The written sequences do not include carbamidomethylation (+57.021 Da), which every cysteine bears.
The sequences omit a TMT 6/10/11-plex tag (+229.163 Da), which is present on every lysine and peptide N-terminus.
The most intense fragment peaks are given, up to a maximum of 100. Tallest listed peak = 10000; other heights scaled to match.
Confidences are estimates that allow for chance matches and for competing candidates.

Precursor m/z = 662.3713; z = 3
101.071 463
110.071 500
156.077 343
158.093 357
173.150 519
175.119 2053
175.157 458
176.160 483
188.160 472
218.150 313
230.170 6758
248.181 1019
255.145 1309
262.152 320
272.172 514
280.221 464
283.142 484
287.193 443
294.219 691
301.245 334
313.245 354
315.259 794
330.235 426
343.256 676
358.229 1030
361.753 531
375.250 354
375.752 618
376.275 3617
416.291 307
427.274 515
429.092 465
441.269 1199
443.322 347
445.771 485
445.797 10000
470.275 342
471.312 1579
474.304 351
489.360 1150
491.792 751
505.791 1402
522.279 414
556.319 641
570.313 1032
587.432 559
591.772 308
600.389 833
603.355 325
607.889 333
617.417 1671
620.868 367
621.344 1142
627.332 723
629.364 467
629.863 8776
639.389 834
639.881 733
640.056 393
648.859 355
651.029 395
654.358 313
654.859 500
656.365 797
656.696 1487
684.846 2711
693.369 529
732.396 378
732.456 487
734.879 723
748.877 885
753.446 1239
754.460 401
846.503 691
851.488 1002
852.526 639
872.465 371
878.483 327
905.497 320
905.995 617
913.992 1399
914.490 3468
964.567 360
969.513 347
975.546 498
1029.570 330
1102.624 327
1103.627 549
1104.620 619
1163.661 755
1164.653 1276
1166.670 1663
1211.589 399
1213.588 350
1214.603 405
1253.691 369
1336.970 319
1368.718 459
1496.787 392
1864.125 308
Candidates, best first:
* KYMEENDQLK | firm
Elemental formula: C79[13C]12H148N17[15N]3O26S; Theoretical neutral mass: 1984.0908 Da; Precursor mass error: +0.6 ppm; Bond coverage: 9 of 9; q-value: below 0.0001; Protein: B-cell receptor-associated protein (Bcap31, A0A0G2JXK2); Position in protein: 183-192; Organism: Rattus norvegicus
Labelled peaks:
101.071 → immonium Q
230.170 → tag ion
294.219 → b1^2
375.752 → b2^2
376.275 → y1
441.269 → b3^2
489.360 → y2
505.791 → b4^2
570.313 → b5^2
587.432 → b1
600.389 → y3-17
617.417 → y3
627.332 → b6^2
656.365 → precursor-18^3
656.696 → precursor-17^3
684.846 → b7^2
732.456 → y4
748.877 → b8^2
846.503 → y5
975.546 → y6

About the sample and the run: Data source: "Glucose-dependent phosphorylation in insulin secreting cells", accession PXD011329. Material from Rattus norvegicus was analysed. The sample: strain: INS-1E; material: cell lysate; medium: Krebs-Ringer bicarbonate HEPES buffer; multiplexed conditions: high glucose 16.7 mM and low glucose 2.5 mM at 5, 30 and 60 min. The enzyme used for digestion was trypsin. Mass spectrometer: LTQ Orbitrap Elite.